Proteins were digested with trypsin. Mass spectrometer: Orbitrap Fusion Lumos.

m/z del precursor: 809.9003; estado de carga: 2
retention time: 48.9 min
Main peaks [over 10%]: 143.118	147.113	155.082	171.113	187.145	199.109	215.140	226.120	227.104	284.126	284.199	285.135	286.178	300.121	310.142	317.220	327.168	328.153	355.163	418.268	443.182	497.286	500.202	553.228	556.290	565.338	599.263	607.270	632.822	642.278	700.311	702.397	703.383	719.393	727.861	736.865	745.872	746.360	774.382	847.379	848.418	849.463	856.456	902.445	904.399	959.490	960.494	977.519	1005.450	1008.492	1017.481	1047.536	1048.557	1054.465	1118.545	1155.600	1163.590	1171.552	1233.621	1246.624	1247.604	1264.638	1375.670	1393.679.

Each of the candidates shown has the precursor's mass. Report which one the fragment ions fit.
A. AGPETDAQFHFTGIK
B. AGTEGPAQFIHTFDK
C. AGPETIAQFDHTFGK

The peptide is AGPETDAQFHFTGIK (A). Matches among the b and y ions: 18 for A, 3 for B and 9 for C.

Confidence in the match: 0.99
Labelled peaks: 147.113: y1, 317.220: y3, 418.268: y4, 565.338: y5, 702.397: y6, 849.463: y7, 977.519: y8, 1048.557: y9, 1163.590: y10, 1264.638: y11, 632.822: y11^2+, 1393.679: y12, 745.872: y13^2+, 774.382: y14^2+, 226.120: b3, 355.163: b4, 642.278: b7, 1054.465: b10, 960.494: y8-NH3, 1246.624: y11-H2O, 1247.604: y11-NH3, 1375.670: y12-H2O, 736.865: y13-H2O^2+, 553.228: b6-H2O, 327.168: a4, 143.118: internal GI-CO, 155.082: internal GP, 171.113: internal GI, 199.109: internal PE-CO, 227.104: internal PE, 284.126: internal GPE, 285.135: internal FH, 310.142: internal PET-H2O, 328.153: internal PET, 443.182: internal PETD